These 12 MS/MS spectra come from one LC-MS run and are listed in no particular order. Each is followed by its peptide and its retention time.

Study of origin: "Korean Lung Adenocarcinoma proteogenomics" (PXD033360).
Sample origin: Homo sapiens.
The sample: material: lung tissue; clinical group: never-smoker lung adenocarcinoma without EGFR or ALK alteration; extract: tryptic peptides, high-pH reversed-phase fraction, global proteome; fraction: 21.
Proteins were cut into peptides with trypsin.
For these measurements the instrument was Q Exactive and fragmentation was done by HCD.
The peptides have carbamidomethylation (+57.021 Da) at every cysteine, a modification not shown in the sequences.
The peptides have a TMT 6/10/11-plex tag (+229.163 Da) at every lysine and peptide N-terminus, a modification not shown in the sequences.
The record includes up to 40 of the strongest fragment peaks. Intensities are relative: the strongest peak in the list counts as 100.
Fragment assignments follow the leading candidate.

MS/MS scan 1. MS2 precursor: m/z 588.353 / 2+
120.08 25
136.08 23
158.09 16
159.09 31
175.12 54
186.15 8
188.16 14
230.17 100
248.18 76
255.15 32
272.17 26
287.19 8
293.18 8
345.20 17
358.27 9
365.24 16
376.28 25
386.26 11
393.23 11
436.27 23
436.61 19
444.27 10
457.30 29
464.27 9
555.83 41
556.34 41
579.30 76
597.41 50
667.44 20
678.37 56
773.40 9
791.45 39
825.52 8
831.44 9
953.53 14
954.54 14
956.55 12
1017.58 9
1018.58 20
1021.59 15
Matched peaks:
| m/z | ion |
|---|---|
| 230.17 | whole tag |
| 579.30 | b3 |
| 678.37 | b4 |
| 175.12 | y1 |
| 597.41 | y5 |
| 791.45 | b5 |
| 255.15 | y2-NH3 |
| 272.17 | y2 |
| 436.27 | a2 |
| 136.08 | Imm-Y |
| 158.09 | y1-NH3 |
| 365.24 | a1 |
| 393.23 | b1 |
| 464.27 | b2 |
Top candidate: YADVIIPR - confident, 99%
tR = 139.9 min

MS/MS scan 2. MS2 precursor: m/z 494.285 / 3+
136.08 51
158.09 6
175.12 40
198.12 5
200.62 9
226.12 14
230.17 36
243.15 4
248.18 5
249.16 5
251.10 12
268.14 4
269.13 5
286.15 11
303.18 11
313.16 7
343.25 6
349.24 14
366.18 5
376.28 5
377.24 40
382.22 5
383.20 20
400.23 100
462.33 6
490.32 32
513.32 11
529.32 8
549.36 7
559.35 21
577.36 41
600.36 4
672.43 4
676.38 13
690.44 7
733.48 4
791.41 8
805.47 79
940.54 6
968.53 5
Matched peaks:
| m/z | ion |
|---|---|
| 400.23 | y3 |
| 805.47 | b5 |
| 136.08 | Imm-Y |
| 577.36 | b3 |
| 175.12 | y1 |
| 377.24 | b1 |
| 230.17 | whole tag |
| 490.32 | b2 |
| 559.35 | b3-H2O |
| 383.20 | y3-NH3 |
| 226.12 | internal PQ |
| 349.24 | a1 |
| 676.38 | y5 |
| 513.32 | y4 |
| 286.15 | y2-NH3 |
| 303.18 | y2 |
| 200.62 | y3^2 |
| 791.41 | y6 |
| 690.44 | b4 |
| 549.36 | a3 |
| 940.54 | a6 |
| 158.09 | y1-NH3 |
| 462.33 | a2 |
| 382.22 | y3-H2O |
| 968.53 | b6 |
| 198.12 | internal PQ-CO |
| 672.43 | b4-H2O |
Top candidate: FLSLDYIPQR - confident, 99%
tR = 165.0 min

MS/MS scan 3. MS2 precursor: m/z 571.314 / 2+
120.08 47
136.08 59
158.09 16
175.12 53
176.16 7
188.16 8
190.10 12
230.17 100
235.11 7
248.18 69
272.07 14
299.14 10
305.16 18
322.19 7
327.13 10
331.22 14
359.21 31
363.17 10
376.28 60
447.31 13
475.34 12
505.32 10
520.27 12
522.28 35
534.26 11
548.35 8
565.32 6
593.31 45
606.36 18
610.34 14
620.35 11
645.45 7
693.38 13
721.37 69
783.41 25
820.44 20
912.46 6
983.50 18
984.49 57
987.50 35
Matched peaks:
| m/z | ion |
|---|---|
| 230.17 | whole tag |
| 721.37 | b4 |
| 136.08 | Imm-Y |
| 175.12 | y1 |
| 120.08 | Imm-F |
| 593.31 | b3 |
| 522.28 | b2 |
| 359.21 | b1 |
| 783.41 | y6 |
| 820.44 | b5 |
| 305.16 | y2-NH3 |
| 158.09 | y1-NH3 |
| 331.22 | a1 |
| 693.38 | a4 |
| 620.35 | y5 |
| 363.17 | internal YAQ |
| 322.19 | y2 |
| 235.11 | internal YA |
| 565.32 | a3 |
Top candidate: EYAQVFR - confident, 99%
tR = 123.5 min

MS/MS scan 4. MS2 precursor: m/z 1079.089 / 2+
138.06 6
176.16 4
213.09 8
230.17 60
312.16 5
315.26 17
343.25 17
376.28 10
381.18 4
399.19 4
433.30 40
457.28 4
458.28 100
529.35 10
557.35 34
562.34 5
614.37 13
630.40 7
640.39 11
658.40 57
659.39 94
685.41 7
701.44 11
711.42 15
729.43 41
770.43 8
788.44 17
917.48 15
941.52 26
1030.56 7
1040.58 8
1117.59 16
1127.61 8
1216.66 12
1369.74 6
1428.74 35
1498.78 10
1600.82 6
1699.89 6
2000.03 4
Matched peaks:
| m/z | ion |
|---|---|
| 458.28 | b2 |
| 659.39 | y4 |
| 230.17 | whole tag |
| 658.40 | b4 |
| 729.43 | b5 |
| 433.30 | y2 |
| 1428.74 | y11 |
| 557.35 | b3 |
| 941.52 | b7 |
| 343.25 | b1 |
| 315.26 | a1 |
| 788.44 | y5 |
| 1117.59 | y8 |
| 917.48 | y6 |
| 711.42 | b5-H2O |
| 1216.66 | y9 |
| 640.39 | b4-H2O |
| 701.44 | a5 |
| 376.28 | y1 |
| 1498.78 | b12 |
| 529.35 | a3 |
| 213.09 | internal PD |
| 1127.61 | b9 |
| 770.43 | y5-H2O |
| 1040.58 | b8 |
| 1030.56 | y7 |
| 630.40 | a4 |
| 1369.74 | b11 |
| 1600.82 | y13 |
| 1699.89 | y14 |
| 312.16 | internal PDV |
| 562.34 | y3 |
| 399.19 | internal PDVS |
Top candidate: IDVTAPDVSIEEPEGK - confident, 99%
tR = 153.6 min

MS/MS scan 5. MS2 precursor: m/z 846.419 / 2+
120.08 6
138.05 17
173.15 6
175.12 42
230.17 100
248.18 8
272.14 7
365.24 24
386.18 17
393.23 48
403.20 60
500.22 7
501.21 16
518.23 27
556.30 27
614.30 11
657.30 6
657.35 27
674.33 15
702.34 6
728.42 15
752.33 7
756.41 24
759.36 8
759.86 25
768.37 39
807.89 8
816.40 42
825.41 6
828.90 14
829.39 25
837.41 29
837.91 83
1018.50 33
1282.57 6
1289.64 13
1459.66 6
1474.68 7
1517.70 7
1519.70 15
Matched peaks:
| m/z | ion |
|---|---|
| 230.17 | whole tag |
| 837.91 | parent-NH3^2 |
| 403.20 | y3 |
| 393.23 | b1 |
| 175.12 | y1 |
| 1018.50 | b6 |
| 837.41 | parent-H2O^2 |
| 556.30 | b2 |
| 518.23 | y4 |
| 756.41 | b4 |
| 365.24 | a1 |
| 386.18 | y3-NH3 |
| 501.21 | y4-NH3 |
| 674.33 | y5 |
| 728.42 | a4 |
| 1289.64 | b8 |
| 759.36 | b10^2 |
| 500.22 | y4-H2O |
| 272.14 | y2-NH3 |
| 120.08 | Imm-F |
| 1282.57 | y10-NH3 |
| 702.34 | b9^2 |
Top candidate: YYTVFDRDNNR - confident, 99%
tR = 119.8 min

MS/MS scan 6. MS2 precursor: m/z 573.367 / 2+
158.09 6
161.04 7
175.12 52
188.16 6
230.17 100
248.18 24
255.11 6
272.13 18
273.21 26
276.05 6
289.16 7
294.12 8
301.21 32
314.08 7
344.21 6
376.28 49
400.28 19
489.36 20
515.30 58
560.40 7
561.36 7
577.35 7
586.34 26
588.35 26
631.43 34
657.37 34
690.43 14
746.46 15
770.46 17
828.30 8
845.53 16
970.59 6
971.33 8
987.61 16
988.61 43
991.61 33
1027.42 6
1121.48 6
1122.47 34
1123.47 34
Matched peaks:
| m/z | ion |
|---|---|
| 230.17 | whole tag |
| 515.30 | b3 |
| 376.28 | y1 |
| 631.43 | y4 |
| 657.37 | b5 |
| 301.21 | b1 |
| 586.34 | b4 |
| 273.21 | a1 |
| 489.36 | y2 |
| 400.28 | b2 |
| 770.46 | b6 |
| 845.53 | y6 |
| 746.46 | y5 |
| 560.40 | y3 |
Top candidate: AVDAALK - confident, 99%
tR = 116.4 min

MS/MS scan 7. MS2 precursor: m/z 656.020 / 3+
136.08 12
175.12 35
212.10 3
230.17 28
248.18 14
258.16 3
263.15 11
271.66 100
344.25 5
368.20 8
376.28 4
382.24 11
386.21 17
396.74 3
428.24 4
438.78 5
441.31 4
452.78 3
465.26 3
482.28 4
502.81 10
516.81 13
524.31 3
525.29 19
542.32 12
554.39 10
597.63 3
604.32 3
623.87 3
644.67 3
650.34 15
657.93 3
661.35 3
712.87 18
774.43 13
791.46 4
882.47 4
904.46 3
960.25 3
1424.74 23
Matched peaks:
| m/z | ion |
|---|---|
| 271.66 | y4^2 |
| 175.12 | y1 |
| 230.17 | whole tag |
| 1424.74 | b9 |
| 525.29 | y4-NH3 |
| 712.87 | b9^2 |
| 650.34 | parent-NH3^3 |
| 774.43 | b4-NH3 |
| 516.81 | b6^2 |
| 542.32 | y4 |
| 136.08 | Imm-Y |
| 263.15 | y4-NH3^2 |
| 368.20 | internal PNR |
| 791.46 | b4 |
| 428.24 | y3-NH3 |
| 661.35 | b3-NH3 |
| 452.78 | b5^2 |
| 258.16 | b2^2 |
| 524.31 | y4-H2O |
| 212.10 | internal PN |
Top candidate: REYLLQYNDPNRR - confident, 99%
tR = 104.1 min

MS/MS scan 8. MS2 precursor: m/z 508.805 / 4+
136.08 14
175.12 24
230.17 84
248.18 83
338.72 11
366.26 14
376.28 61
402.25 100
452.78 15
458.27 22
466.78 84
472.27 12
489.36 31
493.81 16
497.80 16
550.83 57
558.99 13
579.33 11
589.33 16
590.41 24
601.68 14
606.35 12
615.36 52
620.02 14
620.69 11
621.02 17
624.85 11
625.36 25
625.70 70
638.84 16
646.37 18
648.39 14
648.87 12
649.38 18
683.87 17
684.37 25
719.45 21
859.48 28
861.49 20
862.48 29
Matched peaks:
| m/z | ion |
|---|---|
| 402.25 | b3^2 |
| 466.78 | b4^2 |
| 230.17 | whole tag |
| 376.28 | y1 |
| 550.83 | y7^2 |
| 615.36 | y8^2 |
| 489.36 | y2 |
| 590.41 | y3 |
| 719.45 | y4 |
| 606.35 | y8-H2O^2 |
| 648.87 | b7-NH3^2 |
| 579.33 | b6^2 |
Top candidate: TKDEPQRETLK - confident, 99%
tR = 89.1 min

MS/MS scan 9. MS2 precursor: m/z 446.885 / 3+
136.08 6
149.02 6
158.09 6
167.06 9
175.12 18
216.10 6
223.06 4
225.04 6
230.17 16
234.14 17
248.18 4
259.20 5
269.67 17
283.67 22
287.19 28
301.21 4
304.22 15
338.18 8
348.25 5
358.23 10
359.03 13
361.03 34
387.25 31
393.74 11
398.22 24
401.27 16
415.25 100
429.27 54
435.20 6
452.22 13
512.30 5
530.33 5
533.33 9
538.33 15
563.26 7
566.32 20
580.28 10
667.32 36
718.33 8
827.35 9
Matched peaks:
| m/z | ion |
|---|---|
| 415.25 | b2 |
| 667.32 | y5 |
| 387.25 | a2 |
| 287.19 | b1 |
| 398.22 | b2-NH3 |
| 175.12 | y1 |
| 230.17 | whole tag |
| 452.22 | y3 |
| 580.28 | y4 |
| 827.35 | y6 |
| 338.18 | y2 |
| 563.26 | y4-NH3 |
| 158.09 | y1-NH3 |
| 435.20 | y3-NH3 |
| 216.10 | internal SQ |
| 136.08 | Imm-Y |
| 259.20 | a1 |
| 512.30 | b3 |
Top candidate: GQPCSQNYR - confident, 99%
tR = 75.1 min

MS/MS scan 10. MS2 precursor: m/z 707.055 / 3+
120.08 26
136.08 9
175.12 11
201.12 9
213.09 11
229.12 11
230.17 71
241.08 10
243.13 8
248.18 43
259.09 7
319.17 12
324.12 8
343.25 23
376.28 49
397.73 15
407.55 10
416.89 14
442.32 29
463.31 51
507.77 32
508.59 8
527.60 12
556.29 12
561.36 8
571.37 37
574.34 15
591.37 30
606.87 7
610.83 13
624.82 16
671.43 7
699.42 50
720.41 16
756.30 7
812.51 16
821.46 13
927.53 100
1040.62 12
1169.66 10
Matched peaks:
| m/z | ion |
|---|---|
| 927.53 | b6 |
| 230.17 | whole tag |
| 463.31 | y2 |
| 699.42 | b4 |
| 376.28 | y1 |
| 571.37 | b3 |
| 591.37 | y3 |
| 442.32 | b2 |
| 343.25 | b1 |
| 720.41 | y4 |
| 812.51 | b5 |
| 574.34 | y3-NH3 |
| 821.46 | y5 |
| 1040.62 | b7 |
| 229.12 | internal VE |
| 241.08 | internal EE-H2O |
| 1169.66 | b8 |
| 201.12 | internal VE-CO |
| 243.13 | internal IE |
| 259.09 | internal EE |
| 671.43 | a4 |
Top candidate: LVEQLDIEETEQSK - confident, 99%
tR = 153.2 min

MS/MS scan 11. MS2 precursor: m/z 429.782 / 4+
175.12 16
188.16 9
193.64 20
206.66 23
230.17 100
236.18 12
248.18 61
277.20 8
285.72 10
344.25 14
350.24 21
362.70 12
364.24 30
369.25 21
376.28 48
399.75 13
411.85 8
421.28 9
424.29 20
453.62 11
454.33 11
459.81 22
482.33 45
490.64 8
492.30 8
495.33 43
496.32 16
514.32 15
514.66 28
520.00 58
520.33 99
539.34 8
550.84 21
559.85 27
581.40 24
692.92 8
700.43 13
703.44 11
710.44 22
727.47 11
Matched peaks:
| m/z | ion |
|---|---|
| 230.17 | whole tag |
| 376.28 | y1 |
| 482.33 | b2-NH3 |
| 495.33 | y5^2 |
| 364.24 | b4^2 |
| 559.85 | y6^2 |
| 581.40 | b3-NH3 |
| 710.44 | b4-NH3 |
| 459.81 | y4^2 |
| 550.84 | y6-H2O^2 |
| 424.29 | y3^2 |
| 193.64 | b1^2 |
| 399.75 | b5^2 |
| 727.47 | b4 |
| 492.30 | b7^2 |
Top candidate: RIVEAANKK - confident, 99%
tR = 88.5 min

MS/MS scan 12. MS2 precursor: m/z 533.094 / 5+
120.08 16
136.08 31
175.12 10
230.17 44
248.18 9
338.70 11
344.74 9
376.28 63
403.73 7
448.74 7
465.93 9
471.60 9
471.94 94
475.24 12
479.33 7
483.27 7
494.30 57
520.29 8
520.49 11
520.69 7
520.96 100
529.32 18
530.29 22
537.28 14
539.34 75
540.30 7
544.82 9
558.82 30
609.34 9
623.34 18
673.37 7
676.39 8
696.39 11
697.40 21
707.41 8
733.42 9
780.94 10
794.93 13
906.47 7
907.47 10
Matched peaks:
| m/z | ion |
|---|---|
| 539.34 | y2 |
| 376.28 | y1 |
| 494.30 | b5^2 |
| 230.17 | whole tag |
| 136.08 | Imm-Y |
| 558.82 | b6^2 |
| 623.34 | b7^2 |
| 120.08 | Imm-F |
| 520.49 | parent-CH4SO^5 isotope |
| 338.70 | y3^2 |
| 733.42 | y4 |
| 344.74 | b2^2 |
| 520.29 | parent-CH4SO^5 |
| 676.39 | y3 |
| 448.74 | y5^2 |
| 520.69 | parent-CH4SO^5 2nd isotope |
Top candidate: TKPSDEEM(ox)LFIYGHYK - fairly confident, 90%
tR = 122.3 min